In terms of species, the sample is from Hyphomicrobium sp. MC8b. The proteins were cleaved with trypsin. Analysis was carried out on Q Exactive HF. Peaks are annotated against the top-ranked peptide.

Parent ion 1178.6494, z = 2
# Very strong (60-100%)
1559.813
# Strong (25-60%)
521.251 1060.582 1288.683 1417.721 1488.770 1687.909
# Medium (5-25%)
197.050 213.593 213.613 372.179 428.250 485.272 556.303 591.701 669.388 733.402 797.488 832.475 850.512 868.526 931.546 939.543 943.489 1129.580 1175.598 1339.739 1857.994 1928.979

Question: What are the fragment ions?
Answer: b4 428.25, y5 521.25, b6 556.30, b7 669.39, y7 733.40, b8 797.49, y8 832.48, b9-H2O 850.51, b9 868.53, y9 931.55, y10 1060.58, y11 1175.60, y12 1288.68, y13 1417.72, y14 1488.77, y15 1559.81, y16 1687.91, y18 1857.99

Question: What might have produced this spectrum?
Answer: ALKDAGLKAAEIDEVVLVGGMTR
ID confidence: almost certain, 99%

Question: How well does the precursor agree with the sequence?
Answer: The expected m/z is 1178.6489, making the error +0.5 ppm.